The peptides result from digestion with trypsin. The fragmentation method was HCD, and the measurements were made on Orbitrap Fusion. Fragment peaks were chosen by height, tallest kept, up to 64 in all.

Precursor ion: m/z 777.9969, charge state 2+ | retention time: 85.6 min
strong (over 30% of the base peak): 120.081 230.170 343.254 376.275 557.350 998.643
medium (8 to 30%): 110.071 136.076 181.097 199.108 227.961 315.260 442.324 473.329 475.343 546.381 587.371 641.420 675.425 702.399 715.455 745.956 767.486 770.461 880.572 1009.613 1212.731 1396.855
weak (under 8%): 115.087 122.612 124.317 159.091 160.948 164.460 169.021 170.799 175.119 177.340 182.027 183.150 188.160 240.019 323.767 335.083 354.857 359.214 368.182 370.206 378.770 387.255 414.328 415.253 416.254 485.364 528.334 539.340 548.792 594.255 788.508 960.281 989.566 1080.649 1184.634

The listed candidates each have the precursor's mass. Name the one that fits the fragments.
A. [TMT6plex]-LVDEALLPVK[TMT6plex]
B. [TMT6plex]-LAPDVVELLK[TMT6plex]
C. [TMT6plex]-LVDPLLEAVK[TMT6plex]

Answer: C ([TMT6plex]-LVDPLLEAVK[TMT6plex]). Counting the matched b and y ions gives 8 for A, 3 for B and 14 for C.

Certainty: high
Peaks accounted for: 230.170 (tag ion), 315.260 (a1), 343.254 (b1), 376.275 (y1), 414.328 (a2), 442.324 (b2), 475.343 (y2), 539.340 (b3-H2O), 546.381 (y3), 557.350 (b3), 675.425 (y4), 767.486 (b5), 788.508 (y5), 880.572 (b6), 998.643 (y7), 1009.613 (b7), 1080.649 (b8), 1212.731 (y9)